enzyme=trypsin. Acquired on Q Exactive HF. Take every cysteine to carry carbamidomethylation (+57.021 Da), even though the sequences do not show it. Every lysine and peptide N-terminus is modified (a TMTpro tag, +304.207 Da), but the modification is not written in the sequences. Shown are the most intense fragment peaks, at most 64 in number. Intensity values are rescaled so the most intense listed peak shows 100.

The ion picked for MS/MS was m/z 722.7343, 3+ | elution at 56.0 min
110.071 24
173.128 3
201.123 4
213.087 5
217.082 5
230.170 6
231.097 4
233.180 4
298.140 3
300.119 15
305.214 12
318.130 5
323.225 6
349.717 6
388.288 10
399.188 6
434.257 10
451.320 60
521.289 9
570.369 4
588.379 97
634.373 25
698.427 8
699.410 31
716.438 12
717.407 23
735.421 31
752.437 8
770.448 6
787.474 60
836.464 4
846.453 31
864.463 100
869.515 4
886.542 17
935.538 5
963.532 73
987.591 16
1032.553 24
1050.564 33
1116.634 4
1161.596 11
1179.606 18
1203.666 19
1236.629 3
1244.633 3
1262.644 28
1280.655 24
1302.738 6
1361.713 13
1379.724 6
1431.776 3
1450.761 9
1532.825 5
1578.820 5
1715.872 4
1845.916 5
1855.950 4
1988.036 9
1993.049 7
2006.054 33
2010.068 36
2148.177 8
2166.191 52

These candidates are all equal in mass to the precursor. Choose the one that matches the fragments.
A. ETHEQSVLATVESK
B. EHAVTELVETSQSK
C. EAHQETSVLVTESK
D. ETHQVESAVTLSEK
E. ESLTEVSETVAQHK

E, peptide ESLTEVSETVAQHK. Per candidate, the matched b and y ions number 3 for A, 3 for B, 4 for C, 3 for D and 24 for E.

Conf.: 0.99
Annotated peaks: 451.320: y1, 588.379: y2, 716.438: y3, 787.474: y4, 886.542: y5, 987.591: y6, 1116.634: y7, 1203.666: y8, 1302.738: y9, 1431.776: y10, 1532.825: y11, 434.257: b1, 521.289: b2, 634.373: b3, 735.421: b4, 864.463: b5, 963.532: b6, 1050.564: b7, 1179.606: b8, 1280.655: b9, 1379.724: b10, 1450.761: b11, 1578.820: b12, 1715.872: b13, 570.369: y2-H2O, 698.427: y3-H2O, 699.410: y3-NH3, 770.448: y4-NH3, 869.515: y5-NH3, 717.407: b4-H2O, 846.453: b5-H2O, 1032.553: b7-H2O, 1161.596: b8-H2O, 1262.644: b9-H2O, 1361.713: b10-H2O, 836.464: a5, 935.538: a6, 2166.191: parent, 173.128: internal-SL-CO, 201.123: internal-SL, 213.087: internal-TE-H2O, 217.082: internal-SE, 231.097: internal-TE, 300.119: internal-SET-H2O, 318.130: internal-SET, 110.071: Imm-H, 305.214: tag ion